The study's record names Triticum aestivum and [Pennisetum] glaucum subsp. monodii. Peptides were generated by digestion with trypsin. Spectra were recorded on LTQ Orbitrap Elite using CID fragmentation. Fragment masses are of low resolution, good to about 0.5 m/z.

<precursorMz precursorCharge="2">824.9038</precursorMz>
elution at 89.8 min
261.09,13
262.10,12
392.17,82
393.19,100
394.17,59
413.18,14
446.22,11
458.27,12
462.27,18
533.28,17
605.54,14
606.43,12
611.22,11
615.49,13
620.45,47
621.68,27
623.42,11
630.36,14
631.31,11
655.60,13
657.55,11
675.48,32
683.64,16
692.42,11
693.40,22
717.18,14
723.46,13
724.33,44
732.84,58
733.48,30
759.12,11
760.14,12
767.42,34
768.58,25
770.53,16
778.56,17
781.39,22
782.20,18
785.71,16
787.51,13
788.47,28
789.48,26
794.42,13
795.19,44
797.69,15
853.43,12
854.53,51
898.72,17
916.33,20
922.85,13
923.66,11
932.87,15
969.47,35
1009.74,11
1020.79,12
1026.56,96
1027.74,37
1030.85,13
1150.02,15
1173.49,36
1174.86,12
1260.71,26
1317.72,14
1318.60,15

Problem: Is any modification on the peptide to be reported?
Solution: None.

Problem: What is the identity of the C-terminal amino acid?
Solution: Arginine [R].

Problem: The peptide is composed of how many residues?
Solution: The peptide is 16 residues long.

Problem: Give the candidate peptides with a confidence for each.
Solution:
1) LAFGSFGDSFSATSVR [0.99]

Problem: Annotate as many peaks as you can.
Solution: [(458.27, "b5-H2O"), (462.27, "y4"), (533.28, "y5"), (620.45, "y6"), (623.42, "b6"), (732.84, "y14++"), (767.42, "y7"), (795.19, "b8"), (854.53, "y8"), (969.47, "y9"), (1026.56, "y10"), (1027.74, "y10 isotope"), (1173.49, "y11"), (1260.71, "y12"), (1317.72, "y13")]